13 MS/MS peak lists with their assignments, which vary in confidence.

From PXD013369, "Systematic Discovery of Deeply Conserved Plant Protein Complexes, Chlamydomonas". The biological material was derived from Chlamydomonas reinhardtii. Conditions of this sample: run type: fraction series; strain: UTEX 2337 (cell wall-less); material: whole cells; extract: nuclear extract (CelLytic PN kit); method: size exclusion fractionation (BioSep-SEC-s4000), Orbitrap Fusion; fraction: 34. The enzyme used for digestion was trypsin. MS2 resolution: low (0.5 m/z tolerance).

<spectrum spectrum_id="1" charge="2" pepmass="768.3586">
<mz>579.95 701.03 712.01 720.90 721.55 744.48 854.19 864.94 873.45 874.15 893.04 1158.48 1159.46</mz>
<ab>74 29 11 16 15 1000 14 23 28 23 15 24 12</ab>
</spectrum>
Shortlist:
1) (ac)-TAEKETSMLPC(cam)AR, probability 60%
Ion assignments: -

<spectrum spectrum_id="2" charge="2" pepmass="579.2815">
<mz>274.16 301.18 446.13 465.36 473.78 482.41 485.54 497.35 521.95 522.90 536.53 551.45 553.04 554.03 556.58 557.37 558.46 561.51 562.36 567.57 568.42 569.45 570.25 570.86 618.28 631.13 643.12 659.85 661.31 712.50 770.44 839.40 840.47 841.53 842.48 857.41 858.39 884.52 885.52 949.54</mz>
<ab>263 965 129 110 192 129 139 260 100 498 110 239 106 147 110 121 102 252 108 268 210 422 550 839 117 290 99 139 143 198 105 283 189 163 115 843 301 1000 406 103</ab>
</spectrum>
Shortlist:
1) IC(cam)GDGSAPVPGK, probability 99%
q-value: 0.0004
Ion assignments:
mz,ion
274.16,b2
301.18,y3
446.13,b4
497.35,y5
522.90,y11^2
568.42,y6
570.25,precursor-H2O^2
661.31,b7
712.50,y8
839.40,b9-H2O
840.47,b9-H2O+i
857.41,b9
858.39,b9+i
884.52,y10
885.52,y10+i

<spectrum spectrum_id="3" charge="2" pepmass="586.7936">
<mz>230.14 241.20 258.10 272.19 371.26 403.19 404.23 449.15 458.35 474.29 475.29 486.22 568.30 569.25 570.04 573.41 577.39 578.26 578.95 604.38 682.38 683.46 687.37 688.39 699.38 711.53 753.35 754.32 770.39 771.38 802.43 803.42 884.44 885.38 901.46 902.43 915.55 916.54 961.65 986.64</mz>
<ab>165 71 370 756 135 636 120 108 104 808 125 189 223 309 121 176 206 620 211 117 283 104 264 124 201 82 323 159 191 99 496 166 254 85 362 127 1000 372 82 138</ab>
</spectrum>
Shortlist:
1) WALDNVAMPR, probability 99%
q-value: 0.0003
Ion assignments:
mz,ion
230.14,a2
241.20,b2-NH3
258.10,b2
272.19,y2
371.26,b3
403.19,y3
404.23,y3+i
458.35,y8^2 or a4
474.29,y4
475.29,y4+i
486.22,b4
573.41,y5
578.26,precursor-H2O^2
682.38,b6-NH3
683.46,b6-NH3+i
687.37,y6
688.39,y6+i
699.38,b6
753.35,b7-NH3
754.32,b7-NH3+i
770.39,b7
771.38,b7+i
802.43,y7
803.42,y7+i
884.44,b8-NH3
885.38,b8-NH3+i
901.46,b8
902.43,b8+i
915.55,y8
916.54,y8+i
986.64,y9

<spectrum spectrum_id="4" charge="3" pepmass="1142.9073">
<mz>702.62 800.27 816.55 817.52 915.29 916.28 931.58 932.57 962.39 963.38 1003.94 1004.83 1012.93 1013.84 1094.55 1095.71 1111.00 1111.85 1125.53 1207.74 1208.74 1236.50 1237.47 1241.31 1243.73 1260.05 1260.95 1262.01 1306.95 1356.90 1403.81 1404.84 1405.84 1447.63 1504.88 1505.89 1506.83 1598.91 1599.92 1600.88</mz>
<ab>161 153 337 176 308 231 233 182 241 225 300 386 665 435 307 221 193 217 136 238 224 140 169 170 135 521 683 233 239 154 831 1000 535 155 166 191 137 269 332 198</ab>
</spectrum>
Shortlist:
1) RGLLGDAVSGGGAMLNEPNLTPVLYDPLASEGSR, probability 90%
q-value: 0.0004
Ion assignments:
mz,ion
702.62,y13^2
800.27,b17^2
816.55,y8
817.52,y8+i
915.29,y17^2
931.58,y9
962.39,b20^2
1012.93,b21^2
1094.55,y10
1095.71,y10+i
1111.00,b23^2
1111.85,b13
1207.74,y11
1208.74,y11+i
1403.81,y13
1504.88,y14
1505.89,y14+i
1598.91,b17
1599.92,y15-H2O
1600.88,y15-H2O+i

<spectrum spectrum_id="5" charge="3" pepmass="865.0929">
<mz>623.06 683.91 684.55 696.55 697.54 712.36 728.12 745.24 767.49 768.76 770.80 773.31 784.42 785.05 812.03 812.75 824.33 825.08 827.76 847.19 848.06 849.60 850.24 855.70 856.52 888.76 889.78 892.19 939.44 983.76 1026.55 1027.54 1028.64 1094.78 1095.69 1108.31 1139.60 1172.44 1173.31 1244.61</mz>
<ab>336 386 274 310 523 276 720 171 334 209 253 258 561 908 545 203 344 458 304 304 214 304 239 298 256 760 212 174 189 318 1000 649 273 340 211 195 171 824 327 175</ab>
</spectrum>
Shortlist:
1) IHEWVQAHGGEPIIPFSASFENK, probability 90%
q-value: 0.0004
Ion assignments:
mz,ion
623.06,b11^2
728.12,b13^2
768.76,y14^2
784.42,b14^2
827.76,y22^3
892.19,y17-H2O^2
1026.55,y9
1027.54,y9+i
1139.60,y10
1172.44,y21^2
1244.61,b11

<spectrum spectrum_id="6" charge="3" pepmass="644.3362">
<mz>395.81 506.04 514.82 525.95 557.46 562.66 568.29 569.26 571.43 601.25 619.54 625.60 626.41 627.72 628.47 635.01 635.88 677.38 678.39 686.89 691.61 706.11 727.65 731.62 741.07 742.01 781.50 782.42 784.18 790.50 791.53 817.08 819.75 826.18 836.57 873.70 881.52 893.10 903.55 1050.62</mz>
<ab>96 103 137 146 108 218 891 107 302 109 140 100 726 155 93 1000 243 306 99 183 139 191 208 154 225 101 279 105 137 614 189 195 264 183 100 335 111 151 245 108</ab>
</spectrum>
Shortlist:
1) GLKDPANGQFIIC(cam)DAALK, probability 90%
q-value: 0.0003
Ion assignments:
mz,ion
395.81,y7^2
506.04,b10-H2O^2
514.82,b10^2
525.95,y9^2
571.43,b11^2
625.60,y17^3
677.38,y6
790.50,y7
791.53,y7+i
817.08,y15^2
836.57,b16^2
881.52,b9
893.10,b17^2
903.55,y8
1050.62,y9

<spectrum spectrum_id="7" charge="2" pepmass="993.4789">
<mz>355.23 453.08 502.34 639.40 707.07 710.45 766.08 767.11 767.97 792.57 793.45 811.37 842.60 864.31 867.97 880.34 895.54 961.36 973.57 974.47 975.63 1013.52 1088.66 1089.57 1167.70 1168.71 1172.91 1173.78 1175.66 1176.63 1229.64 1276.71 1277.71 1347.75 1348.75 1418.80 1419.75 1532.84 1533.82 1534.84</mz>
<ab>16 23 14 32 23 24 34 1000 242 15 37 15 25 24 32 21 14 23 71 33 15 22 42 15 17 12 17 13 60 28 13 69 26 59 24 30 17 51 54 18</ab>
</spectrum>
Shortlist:
1) APAADAAAATSDPQM(ox)VEVVR, probability 90%
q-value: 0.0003
Ion assignments:
mz,ion
502.34,y4
639.40,b8
710.45,b9
793.45,b10-H2O
973.57,y8
974.47,y8+i
1013.52,b12
1088.66,y9
1089.57,y9+i
1175.66,y10
1176.63,y10+i
1276.71,y11
1277.71,y11+i
1347.75,y12
1348.75,y12+i
1418.80,y13
1419.75,y13+i

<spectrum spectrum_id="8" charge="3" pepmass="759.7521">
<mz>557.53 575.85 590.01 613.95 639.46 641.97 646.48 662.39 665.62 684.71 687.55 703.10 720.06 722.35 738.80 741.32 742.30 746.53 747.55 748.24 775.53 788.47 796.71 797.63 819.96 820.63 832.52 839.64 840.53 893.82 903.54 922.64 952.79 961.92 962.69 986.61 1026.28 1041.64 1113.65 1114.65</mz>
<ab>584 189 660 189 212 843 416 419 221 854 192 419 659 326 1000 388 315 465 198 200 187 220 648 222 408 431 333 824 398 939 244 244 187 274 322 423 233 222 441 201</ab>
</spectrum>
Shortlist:
1) LLGAHFFSPAHIM(ox)PLLEIVR, probability 99%
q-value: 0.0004
Ion assignments:
mz,ion
590.01,b11^2
639.46,b6
641.97,y16^3
646.48,b12^2
665.62,y17^3
684.71,y18^3
703.10,y12^2
720.06,b13^2
722.35,y19^3
746.53,y13^2
819.96,y14^2
839.64,y7
840.53,y7+i
893.82,y15^2
961.92,y16^2
986.61,y8
1026.28,y18^2
1041.64,b10

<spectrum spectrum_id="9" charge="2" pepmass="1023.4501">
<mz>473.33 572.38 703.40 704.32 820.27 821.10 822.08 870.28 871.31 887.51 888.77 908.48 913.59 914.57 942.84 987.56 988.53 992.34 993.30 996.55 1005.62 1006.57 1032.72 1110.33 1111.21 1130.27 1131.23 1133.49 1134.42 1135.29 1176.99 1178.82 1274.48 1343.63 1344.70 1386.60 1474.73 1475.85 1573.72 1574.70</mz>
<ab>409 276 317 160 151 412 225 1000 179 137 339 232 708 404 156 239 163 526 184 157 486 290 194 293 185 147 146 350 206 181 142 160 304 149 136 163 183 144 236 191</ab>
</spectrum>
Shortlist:
1) DAVDGDSDDDQPIMVLQGR, probability 90%
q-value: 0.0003
Ion assignments:
mz,ion
473.33,y4
572.38,y5
703.40,y6
704.32,y6+i
913.59,y8
914.57,y8+i
1133.49,b11
1134.42,b11+i
1343.63,b13
1344.70,b13+i
1386.60,y12
1474.73,b14
1475.85,b14+i
1573.72,b15
1574.70,b15+i

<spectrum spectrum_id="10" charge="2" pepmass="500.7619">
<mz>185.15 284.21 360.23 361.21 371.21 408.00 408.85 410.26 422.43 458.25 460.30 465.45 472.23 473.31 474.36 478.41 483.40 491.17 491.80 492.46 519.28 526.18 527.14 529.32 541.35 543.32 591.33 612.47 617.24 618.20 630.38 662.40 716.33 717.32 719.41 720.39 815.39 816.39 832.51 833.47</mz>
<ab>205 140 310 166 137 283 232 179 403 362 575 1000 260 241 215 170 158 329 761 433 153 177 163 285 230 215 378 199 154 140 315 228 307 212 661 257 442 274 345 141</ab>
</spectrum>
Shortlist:
1) APLGAMPTSR, probability 99%
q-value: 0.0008
Ion assignments:
mz,ion
360.23,y7^2
410.26,b5
460.30,y4
465.45,y9^2
491.80,precursor-H2O^2
541.35,b6
591.33,y5
662.40,y6
719.41,y7
720.39,y7+i
832.51,y8
833.47,y8+i

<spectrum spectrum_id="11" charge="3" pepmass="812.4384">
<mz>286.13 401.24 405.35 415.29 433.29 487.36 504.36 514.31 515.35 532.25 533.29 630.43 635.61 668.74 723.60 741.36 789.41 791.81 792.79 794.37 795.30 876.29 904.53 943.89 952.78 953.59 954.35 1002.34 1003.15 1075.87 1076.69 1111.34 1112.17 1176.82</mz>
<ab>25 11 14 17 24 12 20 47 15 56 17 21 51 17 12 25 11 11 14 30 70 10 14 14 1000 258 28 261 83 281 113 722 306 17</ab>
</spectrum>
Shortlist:
1) TLAFVPTMELRPLANVLYAMGK, probability 90%
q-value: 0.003
Ion assignments:
mz,ion
286.13,b3
433.29,b4
514.31,b5-H2O
515.35,b5-H2O+i
532.25,b5
533.29,b5+i
630.43,b11^2
635.61,y17^3
741.36,y20^3
952.78,y17^2
1002.34,y18^2
1075.87,y19^2
1111.34,y20^2

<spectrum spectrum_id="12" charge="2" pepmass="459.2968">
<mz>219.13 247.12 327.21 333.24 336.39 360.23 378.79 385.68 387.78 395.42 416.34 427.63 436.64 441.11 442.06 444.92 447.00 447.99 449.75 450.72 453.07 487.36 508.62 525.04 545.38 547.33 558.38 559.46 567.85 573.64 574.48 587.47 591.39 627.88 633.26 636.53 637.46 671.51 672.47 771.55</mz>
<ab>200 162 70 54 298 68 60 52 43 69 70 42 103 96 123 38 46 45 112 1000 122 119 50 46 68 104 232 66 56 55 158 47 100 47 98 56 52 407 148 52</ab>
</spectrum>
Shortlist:
1) FVLAALRK, probability 99%
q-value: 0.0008
Ion assignments:
mz,ion
219.13,a2
247.12,b2
336.39,y6^2
360.23,b3
416.34,y3
450.72,precursor-H2O^2
487.36,y4
558.38,y5
559.46,y5+i
671.51,y6
672.47,y6+i
771.55,b7

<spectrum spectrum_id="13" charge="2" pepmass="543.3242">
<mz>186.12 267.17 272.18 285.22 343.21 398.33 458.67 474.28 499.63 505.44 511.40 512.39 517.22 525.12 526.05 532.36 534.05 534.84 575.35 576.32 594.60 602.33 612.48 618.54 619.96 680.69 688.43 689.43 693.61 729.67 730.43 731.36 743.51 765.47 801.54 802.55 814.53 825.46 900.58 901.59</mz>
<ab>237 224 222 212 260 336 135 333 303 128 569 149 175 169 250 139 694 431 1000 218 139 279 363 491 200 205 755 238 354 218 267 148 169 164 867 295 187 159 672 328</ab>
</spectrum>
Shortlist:
1) GKVLLTMAPR, probability 99%
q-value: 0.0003
Ion assignments:
mz,ion
186.12,b2
267.17,b3-H2O
272.18,y2
285.22,b3
343.21,y3
398.33,b4
474.28,y4
511.40,b5
512.39,b5+i
534.05,precursor-H2O^2
575.35,y5
576.32,y5+i
612.48,b6
688.43,y6
689.43,y6+i
743.51,b7
801.54,y7
802.55,y7+i
814.53,b8
900.58,y8
901.59,y8+i